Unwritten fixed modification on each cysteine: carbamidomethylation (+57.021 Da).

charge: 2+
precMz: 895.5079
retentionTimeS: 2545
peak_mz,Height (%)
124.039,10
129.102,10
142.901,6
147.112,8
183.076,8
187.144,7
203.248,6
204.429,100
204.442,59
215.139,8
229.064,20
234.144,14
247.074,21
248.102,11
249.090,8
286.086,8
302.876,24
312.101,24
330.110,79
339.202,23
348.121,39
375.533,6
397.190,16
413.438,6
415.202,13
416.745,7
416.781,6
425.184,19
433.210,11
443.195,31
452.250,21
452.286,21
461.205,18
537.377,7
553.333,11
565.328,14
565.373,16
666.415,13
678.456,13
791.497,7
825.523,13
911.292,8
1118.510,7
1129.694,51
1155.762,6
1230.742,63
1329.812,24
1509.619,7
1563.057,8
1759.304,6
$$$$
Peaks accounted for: 147.11 is y1 +K | 234.14 is y2 +S | 452.25 is y4 +FA | 565.33 is y5 +L | 791.50 is y7 +LL | 1129.69 is y10 +PLQ | 1230.74 is y11 +T | 1329.81 is y12 +V | 247.07 is b2 +(ac)-GM(ox) | 348.12 is b3 +T | 461.21 is b4 +L | 129.10 is y1-H2O | 183.08 is b2-CH4SO | 229.06 is b2-H2O | 330.11 is b3-H2O | 443.20 is b4-H2O | 433.21 is a4 | 187.14 is internal TL-CO | 215.14 is internal TL | 249.09 is internal M(ox)T | 339.20 is internal PLQ | 452.29 is internal PLQL | 565.37 is internal PLQLL | 678.46 is internal PLQLLL
Match: (ac)-GM(ox)TLVTPLQLLLFASK
Estimated probability: 85%
Modified residues: acetylation on the N-terminus and oxidation on M2
Theoretical neutral mass: 1789.0059 Da
Explained intensity: 57%
Cleavages seen: 10 of 15
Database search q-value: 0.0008
Source protein: ATP-dependent RNA helicase A (Dhx9, O70133)
Residues: 1060-1075
Species: Mus musculus
Neutral mass: 1789.001 Da
Stretches of unproven order: G1-M2, P7-Q9, F13-A14

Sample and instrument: Source species: Mus musculus. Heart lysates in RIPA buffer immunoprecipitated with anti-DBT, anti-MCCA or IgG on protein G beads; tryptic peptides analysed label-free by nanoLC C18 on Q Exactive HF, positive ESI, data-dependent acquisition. Sample details: genotype: wild type; treatment: anti-MCCA antibody pull-down. Enzyme: trypsin. Fragmentation technique: HCD.